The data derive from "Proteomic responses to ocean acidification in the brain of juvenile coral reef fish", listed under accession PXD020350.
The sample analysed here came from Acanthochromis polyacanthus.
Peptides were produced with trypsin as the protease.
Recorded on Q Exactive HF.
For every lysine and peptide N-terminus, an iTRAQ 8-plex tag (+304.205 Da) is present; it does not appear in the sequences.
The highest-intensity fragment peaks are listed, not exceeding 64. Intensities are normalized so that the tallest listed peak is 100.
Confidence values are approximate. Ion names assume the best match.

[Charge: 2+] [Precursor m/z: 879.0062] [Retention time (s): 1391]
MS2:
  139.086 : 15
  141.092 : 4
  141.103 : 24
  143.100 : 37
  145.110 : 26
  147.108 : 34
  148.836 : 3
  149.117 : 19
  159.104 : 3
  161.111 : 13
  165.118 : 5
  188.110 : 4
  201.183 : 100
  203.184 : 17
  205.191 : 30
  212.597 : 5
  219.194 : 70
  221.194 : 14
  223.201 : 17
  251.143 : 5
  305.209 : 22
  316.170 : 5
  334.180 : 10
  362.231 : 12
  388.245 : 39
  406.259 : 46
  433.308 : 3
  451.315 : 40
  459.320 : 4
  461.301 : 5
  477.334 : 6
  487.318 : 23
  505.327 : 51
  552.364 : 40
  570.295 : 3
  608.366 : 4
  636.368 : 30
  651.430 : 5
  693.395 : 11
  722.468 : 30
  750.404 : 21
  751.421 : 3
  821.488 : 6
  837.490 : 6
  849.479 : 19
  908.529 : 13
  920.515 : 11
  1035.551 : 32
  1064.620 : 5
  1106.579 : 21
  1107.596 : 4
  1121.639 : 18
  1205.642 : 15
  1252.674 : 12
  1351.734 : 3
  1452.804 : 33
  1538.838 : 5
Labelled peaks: y1 +K = 451.315; y2 +T = 552.364; y3 +V = 651.430; y4 +A = 722.468; y5 +D = 837.490; y6 +A = 908.529; y8 +GV = 1064.620; y9 +G = 1121.639; y10 +M = 1252.674; y11 +V = 1351.734; b1 +T = 406.259; b2 +V = 505.327; b3 +M = 636.368; b4 +G = 693.395; b5 +G = 750.404; b6 +V = 849.479; b7 +A = 920.515; b8 +D = 1035.551; b9 +A = 1106.579; b10 +V = 1205.642; y1-H2O = 433.308; b2-H2O = 487.318; a2 = 477.334; a3 = 608.366; cleaved tag = 305.209
Call: TVMGGVADAVTK, probability 0.99
Modified residues: only the fixed ones
Molecular formula: C62[13C]14H133N19[15N]2O23S
Precursor mass error: -2.0 ppm
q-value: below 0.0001
Precursor neutral mass: 1755.998 Da